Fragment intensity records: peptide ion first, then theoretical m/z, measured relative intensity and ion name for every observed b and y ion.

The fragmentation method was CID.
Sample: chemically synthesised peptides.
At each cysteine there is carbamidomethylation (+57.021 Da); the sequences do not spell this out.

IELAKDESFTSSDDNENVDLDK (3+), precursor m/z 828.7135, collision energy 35
- 243.134 (6) "b2",
- 262.140 (13) "y2",
- 356.218 (10) "b3",
- 375.224 (19) "y3",
- 400.213 (3) "b7(2+)",
- 416.706 (6) "y7(2+)",
- 427.255 (10) "b4",
- 443.729 (10) "b8(2+)",
- 473.727 (13) "y8(2+)",
- 490.251 (81) "y4",
- 517.264 (10) "b9(2+)",
- 531.241 (10) "y9(2+)",
- 555.350 (13) "b5",
- 567.787 (23) "b10(2+)",
- 588.754 (13) "y10(2+)",
- 589.319 (29) "y5",
- 611.304 (23) "b11(2+)",
- 632.270 (29) "y11(2+)",
- 654.820 (16) "b12(2+)",
- 670.377 (16) "b6",
- 675.786 (32) "y12(2+)",
- 703.362 (55) "y6",
- 712.333 (35) "b13(2+)",
- 726.310 (48) "y13(2+)",
- 769.846 (55) "b14(2+)",
- 799.420 (55) "b7",
- 843.360 (23) "y15(2+)",
- 886.452 (19) "b8",
- 891.389 (35) "b16(2+)",
- 907.882 (16) "y16(2+)",
- 946.448 (42) "y8",
- 948.411 (32) "b17(2+)",
- 965.395 (29) "y17(2+)",
- 997.945 (100) "b18(2+)",
- 1029.443 (19) "y18(2+)",
- 1033.520 (52) "b9",
- 1055.458 (48) "b19(2+)",
- 1061.475 (35) "y9",
- 1064.961 (23) "y19(2+)",
- 1112.000 (35) "b20(2+)",
- 1121.503 (94) "y20(2+)",
- 1134.568 (35) "b10",
- 1169.514 (52) "b21(2+)",
- 1176.501 (35) "y10",
- 1221.600 (23) "b11",
- 1263.534 (29) "y11",
- 1308.632 (6) "b12",
- 1350.566 (16) "y12",
- 1423.659 (6) "b13",
- 1451.613 (3) "y13"

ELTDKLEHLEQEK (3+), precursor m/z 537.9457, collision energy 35
- 392.203 (22) "y6(2+)",
- 577.314 (33) "y9(2+)",
- 646.341 (22) "y5",
- 685.352 (100) "y11(2+)",
- 733.362 (22) "b12(2+)"

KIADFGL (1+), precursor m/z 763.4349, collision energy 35
- 313.223 (18) "b3",
- 336.192 (19) "y3",
- 428.250 (92) "b4",
- 451.219 (6) "y4",
- 522.256 (28) "y5",
- 575.319 (100) "b5",
- 632.340 (60) "b6",
- 635.340 (24) "y6"

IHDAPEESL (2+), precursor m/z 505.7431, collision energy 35
- 219.134 (35) "y2",
- 251.150 (2) "b2",
- 348.177 (7) "y3",
- 366.177 (3) "b3",
- 396.680 (11) "b7(2+)",
- 437.214 (25) "b4",
- 440.196 (100) "b8(2+)",
- 477.219 (2) "y4",
- 534.267 (2) "b5",
- 574.272 (24) "y5",
- 645.309 (2) "y6",
- 663.310 (20) "b6",
- 760.336 (2) "y7",
- 792.352 (77) "b7",
- 879.384 (42) "b8",
- 897.395 (1) "y8"

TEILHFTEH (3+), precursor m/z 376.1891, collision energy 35
- 156.077 (3) "y1",
- 231.098 (17) "b2",
- 267.121 (1) "y4(2+)",
- 297.666 (3) "b5(2+)",
- 335.651 (10) "y5(2+)",
- 344.182 (2) "b3",
- 386.167 (1) "y3",
- 392.193 (13) "y6(2+)",
- 448.735 (100) "y7(2+)",
- 513.256 (17) "y8(2+)",
- 533.235 (6) "y4",
- 670.294 (4) "y5",
- 741.393 (1) "b6"

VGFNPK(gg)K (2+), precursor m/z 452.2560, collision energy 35
- 147.113 (3) "y1",
- 157.097 (6) "b2",
- 300.677 (2) "y4(2+)",
- 304.166 (11) "b3",
- 374.211 (48) "y5(2+)",
- 389.251 (5) "y2",
- 402.722 (16) "y6(2+)",
- 418.208 (38) "b4",
- 486.303 (100) "y3",
- 515.261 (1) "b5",
- 600.346 (47) "y4",
- 747.415 (20) "y5",
- 757.399 (8) "b6",
- 804.436 (23) "y6"

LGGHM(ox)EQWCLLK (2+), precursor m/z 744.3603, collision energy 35
- 260.197 (13) "y2",
- 365.193 (30) "b4",
- 373.281 (22) "y3",
- 478.208 (9) "b8(2+)",
- 512.229 (26) "b5",
- 533.312 (52) "y4",
- 558.224 (30) "b9(2+)",
- 562.267 (4) "y8(2+)",
- 614.766 (39) "b10(2+)",
- 630.797 (87) "y9(2+)",
- 641.271 (30) "b6",
- 659.308 (96) "y10(2+)",
- 671.308 (30) "b11(2+)",
- 687.818 (87) "y11(2+)",
- 719.391 (65) "y5",
- 769.330 (100) "b7",
- 847.449 (48) "y6",
- 955.409 (39) "b8",
- 976.492 (74) "y7",
- 1115.440 (26) "b9",
- 1123.527 (83) "y8",
- 1228.524 (48) "b10",
- 1341.608 (48) "b11"

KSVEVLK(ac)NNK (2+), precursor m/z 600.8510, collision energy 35
- 216.134 (4) "b2",
- 261.156 (5) "y2",
- 315.203 (5) "b3",
- 375.199 (18) "y3",
- 413.755 (1) "b7(2+)",
- 444.245 (9) "b4",
- 493.287 (5) "y8(2+)",
- 527.798 (7) "b9(2+)",
- 543.314 (25) "b5",
- 545.304 (37) "y4",
- 656.398 (23) "b6",
- 658.388 (53) "y5",
- 757.457 (44) "y6",
- 826.503 (27) "b7",
- 886.499 (40) "y7",
- 940.546 (9) "b8",
- 985.568 (39) "y8",
- 1054.589 (19) "b9",
- 1072.600 (100) "y9"

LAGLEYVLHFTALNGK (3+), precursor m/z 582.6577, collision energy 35
- 185.128 (3) "b2",
- 242.150 (2) "b3",
- 355.234 (1) "b4",
- 500.782 (2) "y9(2+)",
- 502.298 (1) "y5",
- 550.317 (2) "y10(2+)",
- 631.848 (10) "y11(2+)",
- 696.370 (14) "y12(2+)",
- 750.414 (1) "y7",
- 752.912 (2) "y13(2+)",
- 781.422 (100) "y14(2+)",
- 816.941 (19) "y15(2+)"